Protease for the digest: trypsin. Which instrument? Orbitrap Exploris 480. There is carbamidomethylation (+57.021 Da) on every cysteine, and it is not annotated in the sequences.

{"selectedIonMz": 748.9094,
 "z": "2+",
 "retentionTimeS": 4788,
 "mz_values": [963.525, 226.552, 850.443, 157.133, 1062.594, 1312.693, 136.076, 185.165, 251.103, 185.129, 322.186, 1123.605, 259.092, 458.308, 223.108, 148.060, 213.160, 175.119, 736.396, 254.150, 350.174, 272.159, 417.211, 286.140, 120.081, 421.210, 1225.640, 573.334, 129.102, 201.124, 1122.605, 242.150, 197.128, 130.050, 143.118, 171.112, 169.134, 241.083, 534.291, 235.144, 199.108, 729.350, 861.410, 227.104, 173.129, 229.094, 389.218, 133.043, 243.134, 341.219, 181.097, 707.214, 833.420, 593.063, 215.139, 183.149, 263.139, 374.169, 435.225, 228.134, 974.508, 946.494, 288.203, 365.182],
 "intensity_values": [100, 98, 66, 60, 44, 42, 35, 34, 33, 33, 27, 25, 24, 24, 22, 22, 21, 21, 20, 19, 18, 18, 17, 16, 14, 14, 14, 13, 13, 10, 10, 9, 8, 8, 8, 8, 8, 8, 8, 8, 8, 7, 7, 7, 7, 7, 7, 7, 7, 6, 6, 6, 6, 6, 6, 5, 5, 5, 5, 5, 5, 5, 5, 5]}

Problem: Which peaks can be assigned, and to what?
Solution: 136.076: imm. Y, 143.118: AV-CO internal, 157.133: a2, 171.112: AV internal, 173.129: IS-CO internal, 175.119: y1, 185.129: b2, 185.165: VI-CO internal, 201.124: IS internal, 213.160: VI internal, 223.108: SY-CO internal, 228.134: IN internal, 235.144: YV-CO internal, 251.103: SY internal, 254.150: b3-H2O, 263.139: YV internal, 272.159: b3, 286.140: DAV internal, 288.203: y2, 350.174: SYV internal, 417.211: b4-H2O, 435.225: b4, 458.308: y4, 534.291: b5, 573.334: y5, 736.396: y6, 833.420: y7-NH3, 850.443: y7, 946.494: y8-NH3, 963.525: y8, 1062.594: y9, 1225.640: y10, 1312.693: y11

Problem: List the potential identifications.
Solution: AISYVINYDAVIR
Est. probability: 99%